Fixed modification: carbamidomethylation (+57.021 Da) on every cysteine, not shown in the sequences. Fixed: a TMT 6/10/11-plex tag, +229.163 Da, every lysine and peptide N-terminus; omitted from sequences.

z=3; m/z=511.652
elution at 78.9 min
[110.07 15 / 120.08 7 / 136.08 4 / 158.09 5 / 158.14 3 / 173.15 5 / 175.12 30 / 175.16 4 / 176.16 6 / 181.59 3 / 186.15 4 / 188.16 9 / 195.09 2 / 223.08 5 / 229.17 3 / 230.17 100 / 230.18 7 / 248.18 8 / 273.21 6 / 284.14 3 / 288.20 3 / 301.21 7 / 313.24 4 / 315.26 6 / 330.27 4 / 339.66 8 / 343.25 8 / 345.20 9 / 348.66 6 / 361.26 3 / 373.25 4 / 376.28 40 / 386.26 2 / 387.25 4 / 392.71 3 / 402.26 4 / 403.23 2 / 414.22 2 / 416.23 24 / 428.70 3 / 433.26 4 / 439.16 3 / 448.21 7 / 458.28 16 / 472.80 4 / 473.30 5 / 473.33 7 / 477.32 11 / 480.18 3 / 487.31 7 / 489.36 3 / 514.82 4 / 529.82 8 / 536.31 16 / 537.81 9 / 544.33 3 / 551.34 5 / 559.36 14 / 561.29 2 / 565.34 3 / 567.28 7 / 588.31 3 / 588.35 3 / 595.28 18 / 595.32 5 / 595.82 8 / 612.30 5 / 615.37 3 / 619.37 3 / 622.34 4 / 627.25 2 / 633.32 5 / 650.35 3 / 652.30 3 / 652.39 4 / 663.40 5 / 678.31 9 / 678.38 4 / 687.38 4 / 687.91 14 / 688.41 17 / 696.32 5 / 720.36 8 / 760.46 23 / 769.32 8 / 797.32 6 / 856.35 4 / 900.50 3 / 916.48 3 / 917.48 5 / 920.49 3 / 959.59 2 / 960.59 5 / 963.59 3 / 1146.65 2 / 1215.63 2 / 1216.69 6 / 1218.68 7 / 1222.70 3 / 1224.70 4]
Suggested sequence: ADKPWTK
Probability: 99%
Elemental formula: C63[13C]12H120N13[15N]3O17
Calculated monoisotopic mass: 1531.9331 Da
Matched intensity: 32%
Observed mass: 1531.934 Da
Order not shown by the fragments: none
Identified fragments:
* 230.17 = cleaved tag
* 376.28 = y1
* 416.23 = b2
* 760.46 = y4
* 559.36 = y5++
* 477.32 = y2
* 301.21 = b1
* 273.21 = a1
* 663.40 = y3
* 387.25 = b3++

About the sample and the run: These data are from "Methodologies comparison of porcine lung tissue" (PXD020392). The specimen is from Sus scrofa domesticus. Conditions of this sample: material: lung tissue; tmt mix: control and hydrogen sulfide inhalation lung samples; fraction: fraction 4. The protease used was trypsin. The instrument was Orbitrap Fusion Lumos, and the fragmentation method was HCD.